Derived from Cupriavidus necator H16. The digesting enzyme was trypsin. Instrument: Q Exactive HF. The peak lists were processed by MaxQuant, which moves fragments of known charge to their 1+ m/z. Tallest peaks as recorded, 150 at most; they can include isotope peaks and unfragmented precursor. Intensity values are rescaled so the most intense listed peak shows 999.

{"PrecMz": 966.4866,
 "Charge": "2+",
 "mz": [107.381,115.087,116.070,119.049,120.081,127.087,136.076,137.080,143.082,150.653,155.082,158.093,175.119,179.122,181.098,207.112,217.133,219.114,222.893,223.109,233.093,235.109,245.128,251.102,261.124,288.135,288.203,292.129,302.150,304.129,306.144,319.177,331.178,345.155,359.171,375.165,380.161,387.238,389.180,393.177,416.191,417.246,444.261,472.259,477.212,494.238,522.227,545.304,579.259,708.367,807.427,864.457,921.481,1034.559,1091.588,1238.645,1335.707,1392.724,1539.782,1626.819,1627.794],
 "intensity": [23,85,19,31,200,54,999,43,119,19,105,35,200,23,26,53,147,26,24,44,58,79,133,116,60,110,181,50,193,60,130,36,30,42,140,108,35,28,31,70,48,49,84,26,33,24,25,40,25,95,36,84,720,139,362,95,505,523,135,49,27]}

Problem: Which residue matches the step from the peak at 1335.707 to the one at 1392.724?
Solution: A difference of 57.017 is observed; it matches glycine (G), residue mass 57.021.

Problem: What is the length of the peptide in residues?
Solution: 18 residues long.

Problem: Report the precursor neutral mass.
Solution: Subtract 1.00728 from the m/z and multiply the result by 2: 1930.959 Da.

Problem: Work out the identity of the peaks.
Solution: 115.09 -> a2; 120.08 -> imm F; 127.09 -> internal-GP-28; 136.08 -> imm Y; 137.08 -> imm Y 13C; 143.08 -> b2; 155.08 -> internal-GP; 158.09 -> y1-17; 175.12 -> y1; 207.11 -> internal-AY-28; 217.13 -> internal-PF-28; 223.11 -> internal-YS-28; 233.09 -> internal-YS-18; 235.11 -> internal-AY; 245.13 -> internal-PF; 251.10 -> internal-YS; 288.14 -> b3-18; 288.20 -> y2; 292.13 -> internal-YQ; 302.15 -> internal-FGP; 306.14 -> b3; 359.17 -> internal-GPFG; 375.17 -> b4-18; 389.18 -> internal-SFGP; 393.18 -> b4; 417.25 -> y3; 472.26 -> internal-PFGIG; 545.30 -> y4; 579.26 -> b6-18; 708.37 -> y5; 807.43 -> y6; 864.46 -> y7; 921.48 -> y8; 1034.56 -> y9; 1091.59 -> y10; 1238.65 -> y11; 1335.71 -> y12; 1392.72 -> y13; 1539.78 -> y14; 1626.82 -> y15

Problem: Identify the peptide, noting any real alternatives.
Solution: AAYSFGPFGIGGVYQEIR (99%)

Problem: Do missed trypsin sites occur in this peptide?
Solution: It has none.

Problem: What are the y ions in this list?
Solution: y1, y2, y3, y4, y5, y6, y7, y8, y9, y10, y11, y12, y13, y14 and y15.

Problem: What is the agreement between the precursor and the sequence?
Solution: The mass error is +0.5 ppm, as the calculated m/z is 966.4862.